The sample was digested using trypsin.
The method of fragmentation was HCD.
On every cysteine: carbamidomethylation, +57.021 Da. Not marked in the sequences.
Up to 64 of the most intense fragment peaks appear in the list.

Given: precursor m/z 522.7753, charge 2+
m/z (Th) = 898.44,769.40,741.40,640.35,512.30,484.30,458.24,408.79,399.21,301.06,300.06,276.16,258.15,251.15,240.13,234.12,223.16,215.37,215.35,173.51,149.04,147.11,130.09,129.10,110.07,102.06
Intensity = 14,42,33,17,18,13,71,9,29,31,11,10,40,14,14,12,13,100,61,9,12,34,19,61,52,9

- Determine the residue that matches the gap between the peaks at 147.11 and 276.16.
  The separation is 129.05, consistent with glutamate (E) at residue mass 129.04.

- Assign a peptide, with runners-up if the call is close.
  RQNLQEEK
Confidence in the match: very high, 99%

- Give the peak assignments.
  102.06 is Imm-E; 129.10 is y1-H2O; 130.09 is y1-NH3; 147.11 is y1; 258.15 is y2-H2O; 276.16 is y2; 399.21 is b3; 484.30 is a4; 512.30 is b4; 640.35 is b5; 741.40 is a6; 769.40 is b6; 898.44 is b7

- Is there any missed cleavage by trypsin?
  It contains 1, located after R1.

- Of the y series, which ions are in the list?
  y1 and y2.

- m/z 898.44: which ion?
  m/z 898.44 corresponds to b7, i.e. the first 7 residues (RQNLQEE), charge 1+.